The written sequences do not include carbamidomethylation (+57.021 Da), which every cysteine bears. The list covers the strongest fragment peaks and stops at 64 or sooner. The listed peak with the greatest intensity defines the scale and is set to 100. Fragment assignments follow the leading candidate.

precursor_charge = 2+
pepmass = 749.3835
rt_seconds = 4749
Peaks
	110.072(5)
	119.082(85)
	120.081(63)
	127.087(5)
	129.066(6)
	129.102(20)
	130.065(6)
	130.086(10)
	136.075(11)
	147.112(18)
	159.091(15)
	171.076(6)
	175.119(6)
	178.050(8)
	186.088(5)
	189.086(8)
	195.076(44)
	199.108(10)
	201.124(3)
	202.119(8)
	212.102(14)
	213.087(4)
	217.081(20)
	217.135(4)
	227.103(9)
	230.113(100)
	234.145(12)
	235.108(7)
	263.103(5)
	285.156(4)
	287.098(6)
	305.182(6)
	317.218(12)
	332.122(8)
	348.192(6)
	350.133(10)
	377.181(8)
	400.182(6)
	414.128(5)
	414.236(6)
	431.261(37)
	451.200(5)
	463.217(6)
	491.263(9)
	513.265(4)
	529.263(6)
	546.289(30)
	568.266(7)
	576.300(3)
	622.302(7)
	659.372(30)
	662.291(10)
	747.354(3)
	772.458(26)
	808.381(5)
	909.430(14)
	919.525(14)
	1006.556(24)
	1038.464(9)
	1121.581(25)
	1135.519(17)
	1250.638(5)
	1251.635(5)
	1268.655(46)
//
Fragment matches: b2 (230.113) | imm. F (120.081) | y11 (1268.655) | y4 (431.261) | y5 (546.289) | y6 (659.372) | y7 (772.458) | y10 (1121.581) | y9 (1006.556) | y1-H2O (129.102) | y1 (147.112) | y8 (919.525) | b2-H2O (212.102) | y3 (317.218) | y1-NH3 (130.086) | FDS internal (350.133) | FDS-H2O internal (332.122) | a2 (202.119) | b3 (377.181) | SF internal (235.108) | DNG internal (287.098) | y5-NH3 (529.263) | LDNG internal (400.182) | y4-NH3 (414.236) | DSFL internal (463.217) | SFL internal (348.192) | y11-NH3 (1251.635) | y11-H2O (1250.638) | FD internal (263.103) | NGL internal (285.156) | b2-NH3 (213.087)
Proposed peptide: TQFDSFLLDNGLK
Confidence: confident, 99%
Lower-ranked matches: nothing close
Mods: none
Calculated mass: 1496.7511 Da
Explained intensity: 61%
Backbone bonds with an ion: 10 of 12
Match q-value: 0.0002
Precursor neutral mass: 1496.752 Da
Residues the ladder does not order: T1-Q2, G11-L12

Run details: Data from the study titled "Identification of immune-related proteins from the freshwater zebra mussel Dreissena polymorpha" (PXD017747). Sample source (organism): Dreissena polymorpha. The proteins had been digested by trypsin. The mass spectrometer used for acquisition was Q Exactive HF.